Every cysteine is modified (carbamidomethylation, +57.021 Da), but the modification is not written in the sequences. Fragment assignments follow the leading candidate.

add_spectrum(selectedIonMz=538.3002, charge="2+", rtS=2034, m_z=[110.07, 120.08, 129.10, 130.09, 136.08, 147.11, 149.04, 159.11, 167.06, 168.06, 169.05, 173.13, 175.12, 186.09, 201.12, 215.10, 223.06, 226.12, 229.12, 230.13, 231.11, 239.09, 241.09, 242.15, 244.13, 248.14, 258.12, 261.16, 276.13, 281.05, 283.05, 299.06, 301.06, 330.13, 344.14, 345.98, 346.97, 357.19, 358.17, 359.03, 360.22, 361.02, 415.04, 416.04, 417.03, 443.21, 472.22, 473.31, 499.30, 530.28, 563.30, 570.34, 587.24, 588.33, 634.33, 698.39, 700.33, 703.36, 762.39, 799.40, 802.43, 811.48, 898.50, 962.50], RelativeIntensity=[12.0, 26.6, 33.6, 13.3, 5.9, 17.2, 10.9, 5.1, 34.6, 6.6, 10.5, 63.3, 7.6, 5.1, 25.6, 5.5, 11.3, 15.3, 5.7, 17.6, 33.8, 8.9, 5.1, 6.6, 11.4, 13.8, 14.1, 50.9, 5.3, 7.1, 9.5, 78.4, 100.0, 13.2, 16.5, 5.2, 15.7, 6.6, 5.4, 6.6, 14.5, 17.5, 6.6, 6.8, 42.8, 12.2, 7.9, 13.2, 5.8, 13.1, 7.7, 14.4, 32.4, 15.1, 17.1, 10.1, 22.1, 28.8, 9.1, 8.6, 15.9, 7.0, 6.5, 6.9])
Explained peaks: 175.12 [y1], 563.30 [y4], 634.33 [y5], 762.39 [y6], 962.50 [y8], 201.12 [b2], 499.30 [y4-CH4SO], 570.34 [y5-CH4SO], 698.39 [y6-CH4SO], 811.48 [y7-CH4SO], 173.13 [a2]
Peptide call: ISLQALM(ox)QR (prob. 90%)
Precursor error: +0.3 ppm
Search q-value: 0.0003
Measured neutral mass: 1074.586 Da
Residues whose order the peaks leave open: L6-Q8

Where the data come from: The protease here was trypsin. How were the spectra acquired? On Q Exactive, using HCD.